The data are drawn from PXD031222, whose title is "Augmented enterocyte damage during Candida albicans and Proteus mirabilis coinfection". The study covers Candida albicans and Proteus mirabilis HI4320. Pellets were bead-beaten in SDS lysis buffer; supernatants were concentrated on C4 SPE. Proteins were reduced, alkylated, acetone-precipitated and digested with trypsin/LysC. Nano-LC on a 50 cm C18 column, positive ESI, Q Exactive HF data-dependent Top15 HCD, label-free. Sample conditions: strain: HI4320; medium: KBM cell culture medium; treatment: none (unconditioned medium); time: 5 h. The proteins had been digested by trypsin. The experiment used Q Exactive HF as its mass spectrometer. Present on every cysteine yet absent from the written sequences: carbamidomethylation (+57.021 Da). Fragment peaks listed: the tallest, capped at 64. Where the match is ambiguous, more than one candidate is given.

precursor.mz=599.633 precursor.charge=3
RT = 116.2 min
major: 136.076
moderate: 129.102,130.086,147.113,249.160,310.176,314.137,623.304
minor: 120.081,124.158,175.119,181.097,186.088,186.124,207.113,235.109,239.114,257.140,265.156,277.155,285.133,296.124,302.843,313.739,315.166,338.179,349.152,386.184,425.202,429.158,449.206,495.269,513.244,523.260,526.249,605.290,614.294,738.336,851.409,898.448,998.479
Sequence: LYANVTHFLDPTDYK - near certain, 99%
Modifications: none | Calculated monoisotopic mass: 1795.8781 Da | Intensity explained: 90% | Bonds covered: 9 of 14 | Taxon: Proteus mirabilis | Neutral mass: 1795.877 Da | Order not fixed by the main ion series: L1-Y2, A3-H7
Peak assignments:
immonium F: 120.081
y1-H2O: 129.102
y1-NH3: 130.086
immonium Y: 136.076
y1: 147.113
internal AN: 186.088
internal YA-CO: 207.113
internal YA: 235.109
internal TH: 239.114
a2: 249.160
internal HF-CO: 257.140
b2: 277.155
internal HF: 285.133
internal DPT-H2O: 296.124
y2: 310.176
internal DPT: 314.137
internal NVT: 315.166
internal VTH: 338.179
internal YAN: 349.152
internal THF: 386.184
y3: 425.202
internal DPTD: 429.158
internal HFLD: 513.244
y4: 526.249
y5-H2O: 605.290
y5: 623.304
y6: 738.336
y7: 851.409
y8: 998.479